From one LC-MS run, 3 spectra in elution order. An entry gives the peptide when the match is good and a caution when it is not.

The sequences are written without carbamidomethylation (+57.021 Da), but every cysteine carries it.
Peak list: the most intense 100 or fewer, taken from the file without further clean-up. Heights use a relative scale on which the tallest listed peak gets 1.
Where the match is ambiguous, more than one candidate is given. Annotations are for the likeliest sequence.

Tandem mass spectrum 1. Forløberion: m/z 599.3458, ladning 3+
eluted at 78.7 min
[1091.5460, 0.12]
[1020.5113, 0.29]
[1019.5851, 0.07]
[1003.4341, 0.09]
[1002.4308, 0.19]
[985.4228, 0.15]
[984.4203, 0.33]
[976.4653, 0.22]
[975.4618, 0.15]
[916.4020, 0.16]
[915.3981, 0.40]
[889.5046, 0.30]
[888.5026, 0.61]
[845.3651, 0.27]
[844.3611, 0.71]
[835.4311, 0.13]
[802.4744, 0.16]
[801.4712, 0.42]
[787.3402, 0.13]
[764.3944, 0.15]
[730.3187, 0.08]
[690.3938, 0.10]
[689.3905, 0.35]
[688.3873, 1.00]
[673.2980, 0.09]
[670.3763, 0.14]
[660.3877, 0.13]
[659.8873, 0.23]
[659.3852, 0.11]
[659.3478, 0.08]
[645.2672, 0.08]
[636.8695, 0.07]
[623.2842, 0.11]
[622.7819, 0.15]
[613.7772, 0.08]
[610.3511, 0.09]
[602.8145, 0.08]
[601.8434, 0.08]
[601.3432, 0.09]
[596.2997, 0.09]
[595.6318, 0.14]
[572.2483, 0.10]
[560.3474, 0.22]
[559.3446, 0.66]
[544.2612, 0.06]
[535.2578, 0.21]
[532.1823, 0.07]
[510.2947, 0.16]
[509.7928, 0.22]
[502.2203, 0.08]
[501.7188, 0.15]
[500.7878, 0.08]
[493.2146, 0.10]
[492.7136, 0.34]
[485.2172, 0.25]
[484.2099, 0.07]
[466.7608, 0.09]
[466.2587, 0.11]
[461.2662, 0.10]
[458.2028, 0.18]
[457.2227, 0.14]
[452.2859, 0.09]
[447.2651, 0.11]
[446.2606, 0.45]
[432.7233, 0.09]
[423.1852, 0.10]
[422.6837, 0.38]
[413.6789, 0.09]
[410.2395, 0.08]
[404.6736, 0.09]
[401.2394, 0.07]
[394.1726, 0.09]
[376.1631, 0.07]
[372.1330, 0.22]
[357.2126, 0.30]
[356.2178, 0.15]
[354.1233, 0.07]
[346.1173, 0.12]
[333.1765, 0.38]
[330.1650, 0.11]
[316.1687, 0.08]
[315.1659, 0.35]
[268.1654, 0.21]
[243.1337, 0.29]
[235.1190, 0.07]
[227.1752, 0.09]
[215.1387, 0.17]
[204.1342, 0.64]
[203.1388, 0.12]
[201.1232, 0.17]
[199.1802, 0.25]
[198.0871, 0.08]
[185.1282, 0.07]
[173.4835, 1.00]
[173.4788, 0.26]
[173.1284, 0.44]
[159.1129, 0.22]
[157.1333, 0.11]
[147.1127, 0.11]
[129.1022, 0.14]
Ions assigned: no ion series assigned
Peptide matches: unassigned

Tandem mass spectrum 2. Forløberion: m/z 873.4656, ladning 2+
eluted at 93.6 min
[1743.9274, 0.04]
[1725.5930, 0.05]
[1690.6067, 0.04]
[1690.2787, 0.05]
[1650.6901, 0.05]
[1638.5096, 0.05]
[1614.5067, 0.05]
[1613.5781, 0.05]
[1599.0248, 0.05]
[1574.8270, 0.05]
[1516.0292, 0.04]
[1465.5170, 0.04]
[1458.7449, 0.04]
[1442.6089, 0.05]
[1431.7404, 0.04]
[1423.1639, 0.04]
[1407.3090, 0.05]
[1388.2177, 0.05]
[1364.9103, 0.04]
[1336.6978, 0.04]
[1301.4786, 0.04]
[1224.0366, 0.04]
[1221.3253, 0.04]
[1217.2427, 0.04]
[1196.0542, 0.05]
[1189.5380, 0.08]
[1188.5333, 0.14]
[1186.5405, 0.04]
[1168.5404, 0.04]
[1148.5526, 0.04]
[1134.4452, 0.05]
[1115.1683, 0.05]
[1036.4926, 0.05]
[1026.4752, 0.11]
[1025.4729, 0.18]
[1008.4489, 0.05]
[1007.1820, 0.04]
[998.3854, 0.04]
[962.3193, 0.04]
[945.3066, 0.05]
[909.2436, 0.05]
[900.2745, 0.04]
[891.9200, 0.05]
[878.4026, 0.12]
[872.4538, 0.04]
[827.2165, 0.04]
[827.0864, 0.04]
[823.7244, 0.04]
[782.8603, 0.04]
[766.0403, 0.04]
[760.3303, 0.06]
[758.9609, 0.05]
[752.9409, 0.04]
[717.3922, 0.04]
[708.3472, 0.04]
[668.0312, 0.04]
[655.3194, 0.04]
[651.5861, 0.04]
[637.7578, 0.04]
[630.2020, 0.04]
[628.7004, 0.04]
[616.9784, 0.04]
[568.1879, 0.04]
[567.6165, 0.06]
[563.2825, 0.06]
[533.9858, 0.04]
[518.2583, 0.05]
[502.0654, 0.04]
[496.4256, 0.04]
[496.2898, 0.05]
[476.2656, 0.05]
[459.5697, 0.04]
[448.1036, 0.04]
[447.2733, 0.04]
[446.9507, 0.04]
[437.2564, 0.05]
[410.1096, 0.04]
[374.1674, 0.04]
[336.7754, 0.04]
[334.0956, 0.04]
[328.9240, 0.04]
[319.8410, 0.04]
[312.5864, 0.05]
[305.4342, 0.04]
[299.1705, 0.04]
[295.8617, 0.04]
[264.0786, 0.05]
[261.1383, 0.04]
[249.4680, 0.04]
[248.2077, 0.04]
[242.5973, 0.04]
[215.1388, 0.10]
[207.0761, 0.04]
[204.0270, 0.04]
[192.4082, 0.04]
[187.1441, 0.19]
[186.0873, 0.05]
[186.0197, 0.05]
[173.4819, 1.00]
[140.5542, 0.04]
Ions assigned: no ion series assigned
Peptide matches: not identified

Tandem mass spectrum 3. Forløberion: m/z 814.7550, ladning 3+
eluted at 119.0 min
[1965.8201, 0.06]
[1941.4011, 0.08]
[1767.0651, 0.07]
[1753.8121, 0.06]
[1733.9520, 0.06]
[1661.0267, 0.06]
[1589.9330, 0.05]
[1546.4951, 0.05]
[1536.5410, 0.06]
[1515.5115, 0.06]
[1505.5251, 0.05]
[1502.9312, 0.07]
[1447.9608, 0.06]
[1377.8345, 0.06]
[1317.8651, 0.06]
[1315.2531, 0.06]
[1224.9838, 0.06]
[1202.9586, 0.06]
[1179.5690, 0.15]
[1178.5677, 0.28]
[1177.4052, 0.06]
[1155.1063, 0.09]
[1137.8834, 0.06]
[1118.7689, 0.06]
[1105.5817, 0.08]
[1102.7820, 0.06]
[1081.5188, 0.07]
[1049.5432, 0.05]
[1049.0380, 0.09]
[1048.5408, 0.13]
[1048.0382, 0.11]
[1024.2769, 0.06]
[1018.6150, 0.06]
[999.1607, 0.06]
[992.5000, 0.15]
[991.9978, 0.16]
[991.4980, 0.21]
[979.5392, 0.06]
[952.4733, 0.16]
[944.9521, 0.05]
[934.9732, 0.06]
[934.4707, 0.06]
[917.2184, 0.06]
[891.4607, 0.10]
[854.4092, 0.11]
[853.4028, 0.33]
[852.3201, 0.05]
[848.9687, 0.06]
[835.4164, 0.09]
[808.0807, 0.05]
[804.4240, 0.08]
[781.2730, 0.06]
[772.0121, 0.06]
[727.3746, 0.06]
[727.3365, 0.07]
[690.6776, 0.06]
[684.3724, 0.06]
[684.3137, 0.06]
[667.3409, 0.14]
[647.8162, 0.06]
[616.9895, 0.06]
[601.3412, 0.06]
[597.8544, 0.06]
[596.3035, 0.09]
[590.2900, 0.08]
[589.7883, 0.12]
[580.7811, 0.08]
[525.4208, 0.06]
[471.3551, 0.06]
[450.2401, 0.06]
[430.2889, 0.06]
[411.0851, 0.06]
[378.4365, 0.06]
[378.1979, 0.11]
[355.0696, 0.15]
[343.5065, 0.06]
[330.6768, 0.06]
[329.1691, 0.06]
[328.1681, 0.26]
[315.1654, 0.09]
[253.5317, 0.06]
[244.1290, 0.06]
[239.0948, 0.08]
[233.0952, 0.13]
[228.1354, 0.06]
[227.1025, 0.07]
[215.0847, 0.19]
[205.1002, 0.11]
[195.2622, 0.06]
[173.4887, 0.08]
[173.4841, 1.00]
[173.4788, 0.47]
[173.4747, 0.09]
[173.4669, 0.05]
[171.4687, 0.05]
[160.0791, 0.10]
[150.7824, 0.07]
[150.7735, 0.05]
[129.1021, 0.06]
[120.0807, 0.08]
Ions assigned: no ion series assigned
Peptide matches: no peptide assigned
A peptide near this m/z would explain some peaks: MTILNSLVDKFPEVGEAFASGSK [z=3] - b2 233.0952, y4 378.1979, y6 596.3035, y7 667.3409, y9 853.4028, y10 952.4733, y11 1081.5188, y12 1178.5677

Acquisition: The sample was sourced from Chlamydomonas reinhardtii. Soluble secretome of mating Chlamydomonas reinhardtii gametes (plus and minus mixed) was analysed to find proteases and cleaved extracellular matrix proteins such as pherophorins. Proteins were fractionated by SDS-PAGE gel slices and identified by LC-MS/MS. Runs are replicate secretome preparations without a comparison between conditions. Sample details: material: soluble secretome of mating gametes; extract: SDS-PAGE gel slice, tryptic digest. The protein sample was treated with trypsin for digestion. How were the spectra acquired? On Orbitrap Fusion, using HCD.